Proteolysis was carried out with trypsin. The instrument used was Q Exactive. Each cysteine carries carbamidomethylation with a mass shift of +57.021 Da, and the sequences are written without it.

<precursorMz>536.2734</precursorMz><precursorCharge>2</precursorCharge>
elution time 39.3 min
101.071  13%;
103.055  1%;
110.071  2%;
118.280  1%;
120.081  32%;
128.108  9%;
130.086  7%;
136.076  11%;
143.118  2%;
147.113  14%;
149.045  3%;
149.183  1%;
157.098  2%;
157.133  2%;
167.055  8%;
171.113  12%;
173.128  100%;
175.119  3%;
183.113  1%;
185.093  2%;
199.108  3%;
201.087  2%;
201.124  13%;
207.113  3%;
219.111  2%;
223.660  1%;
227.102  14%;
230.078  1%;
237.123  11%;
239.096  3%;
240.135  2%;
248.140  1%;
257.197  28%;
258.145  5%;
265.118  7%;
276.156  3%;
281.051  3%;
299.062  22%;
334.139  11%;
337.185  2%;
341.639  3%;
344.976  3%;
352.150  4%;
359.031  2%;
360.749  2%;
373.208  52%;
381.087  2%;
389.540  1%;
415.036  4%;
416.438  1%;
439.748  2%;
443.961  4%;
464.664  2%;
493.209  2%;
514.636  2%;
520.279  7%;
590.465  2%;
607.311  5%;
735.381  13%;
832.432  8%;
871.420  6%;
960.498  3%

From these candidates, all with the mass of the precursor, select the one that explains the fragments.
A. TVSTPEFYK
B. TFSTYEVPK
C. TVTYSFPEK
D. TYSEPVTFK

Option C. Matches among the b and y ions: 3 for A, 1 for B, 7 for C and 3 for D.

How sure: 99%
Marked peaks: 147.113 is y1; 276.156 is y2; 373.208 is y3; 520.279 is y4; 607.311 is y5; 871.420 is y7; 201.124 is b2; 130.086 is y1-NH3; 258.145 is y2-H2O; 183.113 is b2-H2O; 173.128 is a2; 199.108 is PE-CO internal; 227.102 is PE internal; 237.123 is TY-CO internal; 265.118 is TY internal; 334.139 is TYS-H2O internal; 352.150 is TYS internal; 120.081 is Imm-F; 136.076 is Imm-Y